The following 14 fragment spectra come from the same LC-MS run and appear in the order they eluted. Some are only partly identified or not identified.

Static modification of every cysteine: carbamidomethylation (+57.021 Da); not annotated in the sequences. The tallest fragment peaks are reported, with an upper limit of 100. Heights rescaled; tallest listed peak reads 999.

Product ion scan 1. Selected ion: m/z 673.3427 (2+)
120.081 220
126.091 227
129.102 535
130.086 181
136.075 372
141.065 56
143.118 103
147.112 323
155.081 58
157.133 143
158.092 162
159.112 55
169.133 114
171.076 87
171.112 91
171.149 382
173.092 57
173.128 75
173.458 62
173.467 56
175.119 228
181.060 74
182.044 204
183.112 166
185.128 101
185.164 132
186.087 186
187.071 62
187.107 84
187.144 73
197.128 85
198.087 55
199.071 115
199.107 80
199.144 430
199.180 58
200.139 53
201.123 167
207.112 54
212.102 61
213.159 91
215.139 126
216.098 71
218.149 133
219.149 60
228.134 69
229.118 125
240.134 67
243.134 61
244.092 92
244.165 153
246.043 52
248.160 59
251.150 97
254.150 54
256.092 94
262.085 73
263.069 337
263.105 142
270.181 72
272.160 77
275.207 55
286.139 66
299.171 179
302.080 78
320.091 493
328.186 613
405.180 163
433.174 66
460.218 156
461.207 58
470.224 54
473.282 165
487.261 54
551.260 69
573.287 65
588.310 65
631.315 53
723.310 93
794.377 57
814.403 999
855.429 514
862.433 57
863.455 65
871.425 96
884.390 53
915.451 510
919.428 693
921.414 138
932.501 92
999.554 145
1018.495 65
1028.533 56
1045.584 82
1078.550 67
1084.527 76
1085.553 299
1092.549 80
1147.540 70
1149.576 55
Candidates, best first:
- VVEVPVGDAM[Oxidation]TGR (confidence 0.99)
Theoretical neutral mass: 1344.6708 Da
Bond coverage: 6 of 12
Identified fragments: 175.119 is y(1), 551.260 is y(5), 723.310 is y(7), 919.428 is y(9), 460.218 is y(9)^2+, 1018.495 is y(10), 1147.540 is y(11), 199.144 is b(2), 328.186 is b(3), 158.092 is y(1)-NH3, 487.261 is y(5)-CH4SO, 855.429 is y(9)-CH4SO, 171.149 is a(2), 244.092 is GDA internal, 254.150 is PVG internal

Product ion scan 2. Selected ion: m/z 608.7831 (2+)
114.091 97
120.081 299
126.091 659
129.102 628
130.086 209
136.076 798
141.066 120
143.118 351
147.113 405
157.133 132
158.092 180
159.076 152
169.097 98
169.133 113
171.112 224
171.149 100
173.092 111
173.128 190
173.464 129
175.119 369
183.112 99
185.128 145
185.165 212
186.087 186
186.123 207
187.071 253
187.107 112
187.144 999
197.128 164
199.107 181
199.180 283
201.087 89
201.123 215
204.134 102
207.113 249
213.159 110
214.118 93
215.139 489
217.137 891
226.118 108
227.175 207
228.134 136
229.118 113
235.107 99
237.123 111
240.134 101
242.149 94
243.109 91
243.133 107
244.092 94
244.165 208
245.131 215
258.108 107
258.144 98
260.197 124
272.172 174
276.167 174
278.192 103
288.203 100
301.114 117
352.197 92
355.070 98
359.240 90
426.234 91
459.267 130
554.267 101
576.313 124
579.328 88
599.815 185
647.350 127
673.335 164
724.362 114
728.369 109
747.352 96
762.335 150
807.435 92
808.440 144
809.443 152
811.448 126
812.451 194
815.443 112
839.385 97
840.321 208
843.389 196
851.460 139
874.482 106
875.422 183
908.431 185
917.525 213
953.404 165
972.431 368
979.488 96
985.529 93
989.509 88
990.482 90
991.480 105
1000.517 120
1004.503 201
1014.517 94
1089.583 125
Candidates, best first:
- MLEDGYM[Oxidation]TIK (confidence 0.99)
Theoretical neutral mass: 1215.5515 Da
Bond coverage: 5 of 9
Identified fragments: 147.113 is y(1), 260.197 is y(2), 728.369 is y(6), 843.389 is y(7), 972.431 is y(8), 245.131 is b(2), 129.102 is y(1)-H2O, 130.086 is y(1)-NH3, 908.431 is y(8)-CH4SO, 217.137 is a(2), 136.076 is imm(Y)

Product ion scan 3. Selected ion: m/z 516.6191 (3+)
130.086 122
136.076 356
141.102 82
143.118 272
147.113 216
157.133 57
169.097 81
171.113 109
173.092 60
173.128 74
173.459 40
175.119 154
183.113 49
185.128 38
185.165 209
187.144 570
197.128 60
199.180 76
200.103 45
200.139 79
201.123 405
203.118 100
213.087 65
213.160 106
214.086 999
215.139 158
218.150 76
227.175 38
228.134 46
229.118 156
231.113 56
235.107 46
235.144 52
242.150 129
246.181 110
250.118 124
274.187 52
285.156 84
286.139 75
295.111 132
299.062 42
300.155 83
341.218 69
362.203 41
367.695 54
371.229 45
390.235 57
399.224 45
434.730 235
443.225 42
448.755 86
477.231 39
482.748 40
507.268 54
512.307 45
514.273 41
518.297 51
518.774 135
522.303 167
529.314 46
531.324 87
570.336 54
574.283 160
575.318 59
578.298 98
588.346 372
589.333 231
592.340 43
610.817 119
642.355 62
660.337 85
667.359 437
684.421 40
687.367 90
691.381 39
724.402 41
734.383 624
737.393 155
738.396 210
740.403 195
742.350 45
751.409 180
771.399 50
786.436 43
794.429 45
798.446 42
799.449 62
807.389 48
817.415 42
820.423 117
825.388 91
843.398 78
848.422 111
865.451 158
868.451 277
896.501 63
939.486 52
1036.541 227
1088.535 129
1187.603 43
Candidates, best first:
- VEGILPAPESSHAIK (confidence 0.98)
Theoretical neutral mass: 1546.8355 Da
Bond coverage: 9 of 14
Identified fragments: 147.113 is y(1), 642.355 is y(6), 771.399 is y(7), 868.451 is y(8), 434.730 is y(8)^2+, 939.486 is y(9), 1036.541 is y(10), 518.774 is y(10)^2+, 575.318 is y(11)^2+, 229.118 is b(2), 286.139 is b(3), 399.224 is b(4), 512.307 is b(5), 130.086 is y(1)-NH3, 201.123 is a(2), 371.229 is a(4)

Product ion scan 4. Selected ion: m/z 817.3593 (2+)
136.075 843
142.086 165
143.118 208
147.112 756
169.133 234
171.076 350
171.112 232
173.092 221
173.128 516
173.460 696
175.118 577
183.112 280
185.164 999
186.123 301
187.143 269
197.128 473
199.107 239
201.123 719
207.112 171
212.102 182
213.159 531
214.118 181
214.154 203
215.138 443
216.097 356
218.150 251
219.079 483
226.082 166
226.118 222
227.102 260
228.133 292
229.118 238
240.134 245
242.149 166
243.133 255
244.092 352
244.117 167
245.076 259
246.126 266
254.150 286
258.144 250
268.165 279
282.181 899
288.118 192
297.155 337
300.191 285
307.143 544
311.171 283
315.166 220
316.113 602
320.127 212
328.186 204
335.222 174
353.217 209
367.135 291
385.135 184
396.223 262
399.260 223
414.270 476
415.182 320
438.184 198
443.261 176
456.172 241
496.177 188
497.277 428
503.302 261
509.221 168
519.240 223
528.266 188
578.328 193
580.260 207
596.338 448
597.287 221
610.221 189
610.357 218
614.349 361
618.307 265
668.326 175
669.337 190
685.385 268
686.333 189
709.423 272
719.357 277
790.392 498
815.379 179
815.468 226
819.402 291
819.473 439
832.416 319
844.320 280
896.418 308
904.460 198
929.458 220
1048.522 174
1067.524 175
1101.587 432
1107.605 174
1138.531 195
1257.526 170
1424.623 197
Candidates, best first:
- DNHENYAPLAAMCK (confidence 0.90)
Theoretical neutral mass: 1632.7025 Da
Bond coverage: 9 of 13
Identified fragments: 147.112 is y(1), 307.143 is y(2), 438.184 is y(3), 509.221 is y(4), 580.260 is y(5), 790.392 is y(7), 1138.531 is y(10), 367.135 is b(3), 496.177 is b(4), 610.221 is b(5), 844.320 is b(7), 136.075 is imm(Y)

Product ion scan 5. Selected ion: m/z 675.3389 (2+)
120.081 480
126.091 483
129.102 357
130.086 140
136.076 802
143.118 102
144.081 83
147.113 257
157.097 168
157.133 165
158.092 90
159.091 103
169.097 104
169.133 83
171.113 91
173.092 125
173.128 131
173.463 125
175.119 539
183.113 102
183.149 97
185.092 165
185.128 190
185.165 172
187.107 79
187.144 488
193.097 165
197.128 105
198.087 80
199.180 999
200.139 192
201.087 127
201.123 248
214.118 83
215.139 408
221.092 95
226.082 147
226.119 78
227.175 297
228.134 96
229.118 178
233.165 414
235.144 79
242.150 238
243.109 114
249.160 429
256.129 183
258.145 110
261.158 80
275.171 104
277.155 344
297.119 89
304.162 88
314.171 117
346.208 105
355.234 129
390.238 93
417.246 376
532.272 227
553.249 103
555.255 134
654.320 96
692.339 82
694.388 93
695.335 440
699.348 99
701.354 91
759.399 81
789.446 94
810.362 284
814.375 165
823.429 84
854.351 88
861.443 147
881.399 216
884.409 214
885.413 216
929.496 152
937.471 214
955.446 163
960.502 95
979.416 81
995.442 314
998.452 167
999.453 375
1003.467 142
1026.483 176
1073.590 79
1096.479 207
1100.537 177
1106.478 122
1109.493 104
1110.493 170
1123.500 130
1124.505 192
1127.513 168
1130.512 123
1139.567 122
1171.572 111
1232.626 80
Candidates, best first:
- LLQNADYDIER (confidence 0.50)
- LLQNADYDLER (confidence 0.50)
Identified fragments under the best match: 175.119 is y(1), 304.162 is y(2), 417.246 is y(3), 532.272 is y(4), 695.335 is y(5), 810.362 is y(6), 881.399 is y(7), 995.442 is y(8), 1123.500 is y(9), 227.175 is b(2), 355.234 is b(3), 158.092 is y(1)-NH3, 1106.478 is y(9)-NH3, 553.249 is y(9)-H2O^2+, 199.180 is a(2), 136.076 is imm(Y)

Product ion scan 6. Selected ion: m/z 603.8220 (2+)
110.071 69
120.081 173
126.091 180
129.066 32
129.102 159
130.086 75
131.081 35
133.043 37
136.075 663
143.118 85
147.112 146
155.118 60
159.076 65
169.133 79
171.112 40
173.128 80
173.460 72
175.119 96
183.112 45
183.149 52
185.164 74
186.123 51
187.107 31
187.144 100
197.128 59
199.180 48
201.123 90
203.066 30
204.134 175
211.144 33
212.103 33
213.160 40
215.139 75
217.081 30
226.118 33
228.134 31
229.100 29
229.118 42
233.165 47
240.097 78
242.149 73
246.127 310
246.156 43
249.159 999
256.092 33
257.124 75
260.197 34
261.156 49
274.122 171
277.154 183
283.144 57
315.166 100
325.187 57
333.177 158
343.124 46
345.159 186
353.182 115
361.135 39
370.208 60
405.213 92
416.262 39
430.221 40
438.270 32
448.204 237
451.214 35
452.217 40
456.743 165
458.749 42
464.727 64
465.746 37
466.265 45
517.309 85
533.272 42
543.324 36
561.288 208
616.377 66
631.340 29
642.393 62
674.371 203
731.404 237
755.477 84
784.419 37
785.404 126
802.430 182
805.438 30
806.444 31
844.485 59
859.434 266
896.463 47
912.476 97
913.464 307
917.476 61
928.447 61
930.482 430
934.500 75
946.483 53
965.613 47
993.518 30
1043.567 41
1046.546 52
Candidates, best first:
- YIQQLIDEGK (confidence 0.99)
Theoretical neutral mass: 1205.6292 Da
Bond coverage: 9 of 9
Identified fragments: 147.112 is y(1), 204.134 is y(2), 333.177 is y(3), 448.204 is y(4), 561.288 is y(5), 674.371 is y(6), 802.430 is y(7), 930.482 is y(8), 465.746 is y(8)^2+, 1043.567 is y(9), 277.154 is b(2), 405.213 is b(3), 533.272 is b(4), 129.102 is y(1)-H2O, 130.086 is y(1)-NH3, 186.123 is y(2)-H2O, 187.107 is y(2)-NH3, 315.166 is y(3)-H2O, 784.419 is y(7)-H2O, 785.404 is y(7)-NH3, 912.476 is y(8)-H2O, 913.464 is y(8)-NH3, 456.743 is y(8)-H2O^2+, 249.159 is a(2), 201.123 is ID-CO internal, 229.118 is ID internal, 242.149 is IQ internal, 257.124 is QQ internal, 370.208 is IQQ internal, 136.075 is imm(Y)

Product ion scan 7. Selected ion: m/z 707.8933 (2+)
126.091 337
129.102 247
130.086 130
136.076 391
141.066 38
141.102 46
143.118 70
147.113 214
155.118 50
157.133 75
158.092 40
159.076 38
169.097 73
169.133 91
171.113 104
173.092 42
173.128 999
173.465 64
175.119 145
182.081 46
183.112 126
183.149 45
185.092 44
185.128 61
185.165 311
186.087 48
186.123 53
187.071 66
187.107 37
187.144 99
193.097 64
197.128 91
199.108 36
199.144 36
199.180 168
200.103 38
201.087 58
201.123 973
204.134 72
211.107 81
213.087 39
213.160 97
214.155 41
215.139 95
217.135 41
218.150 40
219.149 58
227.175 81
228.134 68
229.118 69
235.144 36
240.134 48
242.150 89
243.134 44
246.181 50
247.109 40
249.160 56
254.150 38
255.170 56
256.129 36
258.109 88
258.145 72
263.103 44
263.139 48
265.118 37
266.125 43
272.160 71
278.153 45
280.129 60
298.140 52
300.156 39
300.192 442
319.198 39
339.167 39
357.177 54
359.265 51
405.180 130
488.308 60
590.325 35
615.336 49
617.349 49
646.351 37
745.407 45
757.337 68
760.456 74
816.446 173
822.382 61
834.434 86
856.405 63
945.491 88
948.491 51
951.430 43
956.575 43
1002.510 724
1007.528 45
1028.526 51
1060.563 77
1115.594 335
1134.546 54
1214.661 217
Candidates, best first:
- TVVIGEAQEELVK (confidence 0.99)
Theoretical neutral mass: 1413.7715 Da
Bond coverage: 11 of 12
Identified fragments: 147.113 is y(1), 246.181 is y(2), 359.265 is y(3), 488.308 is y(4), 617.349 is y(5), 745.407 is y(6), 816.446 is y(7), 945.491 is y(8), 1002.510 is y(9), 1115.594 is y(10), 1214.661 is y(11), 201.123 is b(2), 300.192 is b(3), 129.102 is y(1)-H2O, 130.086 is y(1)-NH3, 183.112 is b(2)-H2O, 173.128 is a(2), 143.118 is IG-CO internal, 159.076 is GE-CO internal, 171.113 is IG internal, 173.092 is EA-CO internal, 185.165 is VI-CO internal, 187.071 is GE internal, 199.144 is VV internal, 200.103 is AQ internal, 201.087 is EA internal, 213.160 is VI internal, 215.139 is EL-CO internal, 243.134 is EL internal, 258.109 is QE internal, 300.156 is IGE internal

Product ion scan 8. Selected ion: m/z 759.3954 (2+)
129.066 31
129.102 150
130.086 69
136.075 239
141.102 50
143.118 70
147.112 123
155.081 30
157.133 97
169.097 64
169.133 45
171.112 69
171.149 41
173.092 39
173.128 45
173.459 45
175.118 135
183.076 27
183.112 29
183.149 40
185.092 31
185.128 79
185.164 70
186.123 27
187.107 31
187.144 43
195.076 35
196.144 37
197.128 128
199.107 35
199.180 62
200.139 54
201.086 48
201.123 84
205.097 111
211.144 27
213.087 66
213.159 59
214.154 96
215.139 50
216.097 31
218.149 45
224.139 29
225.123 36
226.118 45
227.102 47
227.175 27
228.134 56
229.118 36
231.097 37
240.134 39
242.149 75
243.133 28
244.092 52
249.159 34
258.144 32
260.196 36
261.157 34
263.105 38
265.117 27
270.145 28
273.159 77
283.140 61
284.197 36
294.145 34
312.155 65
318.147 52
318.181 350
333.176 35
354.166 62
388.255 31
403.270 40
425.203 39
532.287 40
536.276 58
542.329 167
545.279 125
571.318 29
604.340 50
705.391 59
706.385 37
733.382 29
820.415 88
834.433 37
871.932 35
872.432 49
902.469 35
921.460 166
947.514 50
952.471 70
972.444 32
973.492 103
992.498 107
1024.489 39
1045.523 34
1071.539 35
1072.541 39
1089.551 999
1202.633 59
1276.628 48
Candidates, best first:
- QIEAELEYPGQIK (confidence 0.99)
Theoretical neutral mass: 1516.7773 Da
Bond coverage: 8 of 12
Identified fragments: 147.112 is y(1), 260.196 is y(2), 388.255 is y(3), 542.329 is y(5), 705.391 is y(6), 834.433 is y(7), 947.514 is y(8), 1276.628 is y(11), 242.149 is b(2), 129.102 is y(1)-H2O, 130.086 is y(1)-NH3, 224.139 is b(2)-H2O, 225.123 is b(2)-NH3, 354.166 is b(3)-NH3, 425.203 is b(4)-NH3, 214.154 is a(2), 136.075 is imm(Y)

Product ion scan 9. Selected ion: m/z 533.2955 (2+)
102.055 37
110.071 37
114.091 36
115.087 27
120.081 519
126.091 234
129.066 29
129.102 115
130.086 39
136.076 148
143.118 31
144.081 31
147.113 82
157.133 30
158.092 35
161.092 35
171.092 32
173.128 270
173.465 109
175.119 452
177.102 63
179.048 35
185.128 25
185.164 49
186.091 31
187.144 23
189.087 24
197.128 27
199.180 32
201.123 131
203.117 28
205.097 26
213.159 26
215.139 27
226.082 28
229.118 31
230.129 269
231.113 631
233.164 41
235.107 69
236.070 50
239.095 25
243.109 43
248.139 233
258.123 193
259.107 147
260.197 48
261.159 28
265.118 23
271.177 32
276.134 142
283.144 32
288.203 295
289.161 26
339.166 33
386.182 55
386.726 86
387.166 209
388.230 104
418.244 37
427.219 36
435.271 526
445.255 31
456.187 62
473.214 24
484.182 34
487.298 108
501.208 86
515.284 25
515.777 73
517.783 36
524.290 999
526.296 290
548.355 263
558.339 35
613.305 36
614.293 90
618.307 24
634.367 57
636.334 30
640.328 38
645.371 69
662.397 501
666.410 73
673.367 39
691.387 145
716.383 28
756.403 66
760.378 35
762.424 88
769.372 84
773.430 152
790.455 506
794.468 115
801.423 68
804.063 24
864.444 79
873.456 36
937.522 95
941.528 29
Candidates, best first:
- QFQNLFIR (confidence 0.99)
Theoretical neutral mass: 1064.5767 Da
Bond coverage: 7 of 7
Identified fragments: 175.119 is y(1), 288.203 is y(2), 435.271 is y(3), 548.355 is y(4), 662.397 is y(5), 790.455 is y(6), 937.522 is y(7), 276.134 is b(2), 158.092 is y(1)-NH3, 271.177 is y(2)-NH3, 418.244 is y(3)-NH3, 645.371 is y(5)-NH3, 773.430 is y(6)-NH3, 258.123 is b(2)-H2O, 259.107 is b(2)-NH3, 386.182 is b(3)-H2O, 387.166 is b(3)-NH3, 501.208 is b(4)-NH3, 613.305 is b(5)-H2O, 614.293 is b(5)-NH3, 760.378 is b(6)-H2O, 873.456 is b(7)-H2O, 248.139 is a(2), 524.290 is parent-H2O^2+, 233.164 is LF-CO internal, 243.109 is QN internal, 261.159 is LF internal, 120.081 is imm(F)

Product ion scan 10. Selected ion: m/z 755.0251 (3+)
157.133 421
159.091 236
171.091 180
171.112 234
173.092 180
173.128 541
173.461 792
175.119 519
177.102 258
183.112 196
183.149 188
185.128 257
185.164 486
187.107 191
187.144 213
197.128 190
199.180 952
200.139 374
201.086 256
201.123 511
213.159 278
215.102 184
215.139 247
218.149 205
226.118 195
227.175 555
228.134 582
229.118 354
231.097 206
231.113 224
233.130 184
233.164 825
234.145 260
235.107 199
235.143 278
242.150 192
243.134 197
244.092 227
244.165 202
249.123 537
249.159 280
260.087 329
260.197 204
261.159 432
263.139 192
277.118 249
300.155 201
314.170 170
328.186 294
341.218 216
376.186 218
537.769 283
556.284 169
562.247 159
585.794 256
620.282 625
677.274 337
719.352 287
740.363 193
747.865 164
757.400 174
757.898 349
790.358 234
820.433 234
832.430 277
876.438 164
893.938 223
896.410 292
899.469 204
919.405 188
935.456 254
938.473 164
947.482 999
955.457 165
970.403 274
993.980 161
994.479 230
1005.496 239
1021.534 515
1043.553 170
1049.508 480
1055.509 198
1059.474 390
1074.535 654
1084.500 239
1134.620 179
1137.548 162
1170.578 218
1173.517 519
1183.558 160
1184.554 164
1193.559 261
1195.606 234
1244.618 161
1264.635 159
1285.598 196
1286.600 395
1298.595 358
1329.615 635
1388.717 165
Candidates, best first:
- EFAETEVKPLAEEIDEEER (confidence 0.90)
Theoretical neutral mass: 2262.0540 Da
Bond coverage: 8 of 18
Identified fragments: 175.119 is y(1), 562.247 is y(4), 677.274 is y(5), 790.358 is y(6), 919.405 is y(7), 1329.615 is y(11), 893.938 is y(15)^2+, 993.980 is y(17)^2+, 277.118 is b(2), 249.123 is a(2), 994.479 is y(17)^2+ isotope

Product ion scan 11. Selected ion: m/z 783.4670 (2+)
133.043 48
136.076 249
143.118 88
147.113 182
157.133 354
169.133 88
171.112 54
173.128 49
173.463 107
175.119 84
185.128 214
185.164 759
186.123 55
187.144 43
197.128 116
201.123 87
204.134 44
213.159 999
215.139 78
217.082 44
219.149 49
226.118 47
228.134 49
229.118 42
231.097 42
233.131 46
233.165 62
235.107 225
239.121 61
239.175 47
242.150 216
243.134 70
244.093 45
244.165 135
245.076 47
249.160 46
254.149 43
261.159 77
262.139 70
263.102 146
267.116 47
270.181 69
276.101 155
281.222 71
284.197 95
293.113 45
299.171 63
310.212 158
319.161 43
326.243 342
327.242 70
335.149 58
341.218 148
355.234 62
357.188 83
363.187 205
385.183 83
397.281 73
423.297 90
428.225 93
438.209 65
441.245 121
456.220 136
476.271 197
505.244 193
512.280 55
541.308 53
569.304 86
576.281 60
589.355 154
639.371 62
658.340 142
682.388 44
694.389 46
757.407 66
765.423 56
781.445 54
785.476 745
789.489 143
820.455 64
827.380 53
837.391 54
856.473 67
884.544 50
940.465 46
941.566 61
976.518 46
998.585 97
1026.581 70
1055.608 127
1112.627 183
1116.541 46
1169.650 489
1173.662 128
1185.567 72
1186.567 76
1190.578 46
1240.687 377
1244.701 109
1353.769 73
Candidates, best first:
- LVIAGGGGGVPVIITDK (confidence 0.99)
Theoretical neutral mass: 1564.9188 Da
Bond coverage: 14 of 16
Identified fragments: 147.113 is y(1), 262.139 is y(2), 363.187 is y(3), 476.271 is y(4), 589.355 is y(5), 785.476 is y(7), 884.544 is y(8), 941.566 is y(9), 998.585 is y(10), 1055.608 is y(11), 1112.627 is y(12), 1169.650 is y(13), 1240.687 is y(14), 1353.769 is y(15), 213.159 is b(2), 326.243 is b(3), 397.281 is b(4), 682.388 is b(9), 185.164 is a(2), 157.133 is IA-CO internal, 169.133 is VP-CO internal, 185.128 is IA internal, 187.144 is IT-CO internal, 197.128 is VP internal, 215.139 is IT internal, 217.082 is TD internal, 242.150 is IAG internal, 254.149 is GVP internal, 284.197 is VIA internal, 299.171 is IAGG internal, 310.212 is PVI internal, 341.218 is VIAG internal, 423.297 is PVII internal, 639.371 is PVIITD internal

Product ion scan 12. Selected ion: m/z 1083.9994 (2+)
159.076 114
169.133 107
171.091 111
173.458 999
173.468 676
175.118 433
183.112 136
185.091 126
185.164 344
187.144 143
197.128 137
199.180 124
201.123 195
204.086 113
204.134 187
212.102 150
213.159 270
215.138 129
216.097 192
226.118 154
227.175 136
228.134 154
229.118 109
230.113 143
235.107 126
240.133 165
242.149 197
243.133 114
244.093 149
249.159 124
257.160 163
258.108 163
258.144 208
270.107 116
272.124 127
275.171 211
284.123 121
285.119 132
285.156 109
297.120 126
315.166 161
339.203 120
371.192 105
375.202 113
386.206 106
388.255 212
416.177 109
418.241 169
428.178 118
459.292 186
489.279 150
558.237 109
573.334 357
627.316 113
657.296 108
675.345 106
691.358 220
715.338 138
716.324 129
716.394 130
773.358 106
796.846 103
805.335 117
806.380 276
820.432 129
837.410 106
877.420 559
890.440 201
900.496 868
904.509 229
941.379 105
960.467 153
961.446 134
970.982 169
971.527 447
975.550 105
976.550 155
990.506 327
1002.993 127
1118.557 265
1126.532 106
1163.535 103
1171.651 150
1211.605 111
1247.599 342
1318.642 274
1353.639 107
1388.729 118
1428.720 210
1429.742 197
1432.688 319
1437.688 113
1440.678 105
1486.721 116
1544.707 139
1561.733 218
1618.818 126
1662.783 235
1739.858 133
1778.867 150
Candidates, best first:
- ASSSTATENAEQIADAMAATAR (confidence 0.99)
Theoretical neutral mass: 2165.9859 Da
Bond coverage: 15 of 21
Identified fragments: 175.118 is y(1), 418.241 is y(4), 489.279 is y(5), 691.358 is y(7), 806.380 is y(8), 877.420 is y(9), 990.506 is y(10), 1118.557 is y(11), 1247.599 is y(12), 1318.642 is y(13), 1432.688 is y(14), 1561.733 is y(15), 1662.783 is y(16), 961.446 is y(19)^2+, 159.076 is b(2), 1544.707 is y(15)-NH3, 416.177 is b(5)-H2O, 258.108 is ADA internal, 315.166 is AATA internal, 371.192 is EQI internal

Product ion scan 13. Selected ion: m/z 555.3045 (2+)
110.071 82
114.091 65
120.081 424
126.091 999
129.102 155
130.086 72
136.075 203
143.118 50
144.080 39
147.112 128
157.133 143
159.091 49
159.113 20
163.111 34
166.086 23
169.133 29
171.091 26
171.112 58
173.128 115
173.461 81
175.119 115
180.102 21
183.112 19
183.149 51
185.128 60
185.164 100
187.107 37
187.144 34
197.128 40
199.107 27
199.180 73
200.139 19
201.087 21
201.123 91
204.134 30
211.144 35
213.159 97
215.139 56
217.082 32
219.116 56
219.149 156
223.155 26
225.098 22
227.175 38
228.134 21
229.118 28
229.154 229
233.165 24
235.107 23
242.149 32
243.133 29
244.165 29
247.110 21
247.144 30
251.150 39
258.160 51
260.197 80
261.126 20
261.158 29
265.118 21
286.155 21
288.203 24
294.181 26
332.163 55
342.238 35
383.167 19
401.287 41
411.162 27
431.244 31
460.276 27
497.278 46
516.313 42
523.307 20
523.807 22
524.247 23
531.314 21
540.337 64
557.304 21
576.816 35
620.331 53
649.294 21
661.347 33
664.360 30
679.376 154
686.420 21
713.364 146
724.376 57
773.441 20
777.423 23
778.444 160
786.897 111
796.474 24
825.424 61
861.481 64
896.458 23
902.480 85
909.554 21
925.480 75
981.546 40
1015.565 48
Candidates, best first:
- ALM[Oxidation]VYDLLR (confidence 0.99)
Theoretical neutral mass: 1108.5951 Da
Bond coverage: 7 of 8
Identified fragments: 175.119 is y(1), 288.203 is y(2), 401.287 is y(3), 516.313 is y(4), 679.376 is y(5), 778.444 is y(6), 925.480 is y(7), 185.128 is b(2), 332.163 is b(3), 861.481 is y(7)-CH4SO, 157.133 is a(2), 523.307 is parent-CH4SO^2+, 136.075 is imm(Y), 523.807 is parent-CH4SO^2+ isotope

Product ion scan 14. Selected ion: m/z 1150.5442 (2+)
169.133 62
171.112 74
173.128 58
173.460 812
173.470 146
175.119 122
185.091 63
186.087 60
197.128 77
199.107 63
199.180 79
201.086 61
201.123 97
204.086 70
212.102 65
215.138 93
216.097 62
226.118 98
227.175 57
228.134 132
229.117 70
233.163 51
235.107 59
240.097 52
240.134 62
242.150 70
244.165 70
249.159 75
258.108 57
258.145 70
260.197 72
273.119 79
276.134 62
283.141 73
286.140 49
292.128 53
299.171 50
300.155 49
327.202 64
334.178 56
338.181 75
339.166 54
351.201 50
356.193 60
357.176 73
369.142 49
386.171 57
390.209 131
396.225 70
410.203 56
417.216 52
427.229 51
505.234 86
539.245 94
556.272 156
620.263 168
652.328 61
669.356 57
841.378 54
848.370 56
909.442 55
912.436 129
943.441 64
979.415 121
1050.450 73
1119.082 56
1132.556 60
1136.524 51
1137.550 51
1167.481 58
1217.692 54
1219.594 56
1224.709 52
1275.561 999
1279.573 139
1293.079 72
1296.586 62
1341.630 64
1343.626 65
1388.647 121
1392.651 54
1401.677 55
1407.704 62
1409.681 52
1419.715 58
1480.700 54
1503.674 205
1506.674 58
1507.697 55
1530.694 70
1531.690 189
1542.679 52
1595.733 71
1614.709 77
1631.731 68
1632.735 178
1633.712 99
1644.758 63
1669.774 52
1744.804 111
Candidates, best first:
- AVANAEIQDIPQAMLDDDTNR (confidence 0.99)
Theoretical neutral mass: 2299.0750 Da
Bond coverage: 16 of 20
Identified fragments: 175.119 is y(1), 390.209 is y(3), 505.234 is y(4), 620.263 is y(5), 848.370 is y(7), 979.415 is y(8), 1050.450 is y(9), 1275.561 is y(11), 1388.647 is y(12), 1503.674 is y(13), 1631.731 is y(14), 1744.804 is y(15), 171.112 is b(2), 242.150 is b(3), 356.193 is b(4), 427.229 is b(5), 556.272 is b(6), 669.356 is b(7), 912.436 is b(9), 1614.709 is y(14)-NH3, 338.181 is b(4)-H2O, 339.166 is b(4)-NH3, 410.203 is b(5)-NH3, 539.245 is b(6)-NH3, 652.328 is b(7)-NH3, 357.176 is IQD internal

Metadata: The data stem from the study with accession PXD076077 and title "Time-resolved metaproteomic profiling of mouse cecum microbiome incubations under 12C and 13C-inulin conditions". The protease used was trypsin. The instrument was Orbitrap Fusion, and the fragmentation method was HCD.